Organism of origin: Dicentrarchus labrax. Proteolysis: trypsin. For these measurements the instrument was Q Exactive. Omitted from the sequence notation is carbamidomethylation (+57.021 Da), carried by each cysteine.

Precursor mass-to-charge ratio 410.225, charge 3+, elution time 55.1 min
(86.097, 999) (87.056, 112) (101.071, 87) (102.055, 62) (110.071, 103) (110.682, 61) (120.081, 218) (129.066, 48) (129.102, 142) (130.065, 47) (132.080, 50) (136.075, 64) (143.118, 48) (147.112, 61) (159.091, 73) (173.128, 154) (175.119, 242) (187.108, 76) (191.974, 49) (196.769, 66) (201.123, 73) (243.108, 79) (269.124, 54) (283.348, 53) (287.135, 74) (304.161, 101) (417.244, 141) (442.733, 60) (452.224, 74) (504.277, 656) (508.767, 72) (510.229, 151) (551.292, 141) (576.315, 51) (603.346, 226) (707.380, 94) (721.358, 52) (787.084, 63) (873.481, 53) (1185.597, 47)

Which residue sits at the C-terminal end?
It is arginine (R).

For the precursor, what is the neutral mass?
1227.653 Da, obtained as 3 × (m/z − 1.00728).

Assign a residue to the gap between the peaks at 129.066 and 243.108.
Spacing 114.042 -> asparagine (N), residue mass 114.043.

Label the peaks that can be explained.
175.12,y1
304.16,y2
417.24,y3
504.28,y4
603.35,y5
873.48,y9
129.07,b2
243.11,b3
287.14,y2-17
452.22,b6-18
510.23,b7-17
707.38,b9-18
101.07,a2
173.13,internal-SI-28
187.11,internal-VS
201.12,internal-SI
86.10,imm L/I
87.06,imm N
102.06,imm E

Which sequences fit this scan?
AGNLGGGVVSIER (0.99)

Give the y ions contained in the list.
y1, y2, y3, y4, y5 and y9.